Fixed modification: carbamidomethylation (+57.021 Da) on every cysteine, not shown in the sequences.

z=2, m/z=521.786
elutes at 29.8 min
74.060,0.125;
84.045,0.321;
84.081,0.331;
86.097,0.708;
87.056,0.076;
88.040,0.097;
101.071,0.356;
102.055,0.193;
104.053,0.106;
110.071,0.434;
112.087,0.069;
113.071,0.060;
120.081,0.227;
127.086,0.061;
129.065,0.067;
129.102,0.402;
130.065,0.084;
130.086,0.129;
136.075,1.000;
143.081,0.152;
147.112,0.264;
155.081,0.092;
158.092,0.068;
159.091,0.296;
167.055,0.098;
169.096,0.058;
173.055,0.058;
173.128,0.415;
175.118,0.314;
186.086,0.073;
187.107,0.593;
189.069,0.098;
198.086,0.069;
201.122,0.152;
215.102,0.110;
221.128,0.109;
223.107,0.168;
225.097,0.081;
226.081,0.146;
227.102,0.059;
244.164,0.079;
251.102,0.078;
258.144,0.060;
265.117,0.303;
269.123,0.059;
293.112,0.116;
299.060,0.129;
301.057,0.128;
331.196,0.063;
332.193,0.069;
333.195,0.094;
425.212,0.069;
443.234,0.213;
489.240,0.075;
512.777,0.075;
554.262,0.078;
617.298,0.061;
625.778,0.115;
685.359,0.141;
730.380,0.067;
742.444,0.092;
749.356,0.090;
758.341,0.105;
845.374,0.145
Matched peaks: [(175.118, "y1 +R"), (489.240, "y4 +AQD"), (617.298, "y5 +Q"), (730.380, "y6 +L"), (158.092, "y1-NH3"), (101.071, "a1"), (512.777, "precursor-H2O^2"), (84.045, "immonium Q-NH3"), (86.097, "immonium L/I"), (88.040, "immonium D"), (112.087, "immonium R-NH3")]
Proposed sequence: QALLQAQDR
How sure: secure
Theoretical neutral mass: 1041.5567 Da; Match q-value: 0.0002; Source protein: Apoptotic protease-activating factor 1 (APAF1, A0A671VQ00); Residues: 583-591; Taxon: Sparus aurata; Precursor neutral mass: 1041.557 Da

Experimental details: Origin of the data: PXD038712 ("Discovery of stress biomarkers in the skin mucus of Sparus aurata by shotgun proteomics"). Origin (species): Sparus aurata. The sample: material: skin mucus; treatment: hypoxia. Proteins were proteolysed with trypsin. Spectra were acquired on Q Exactive.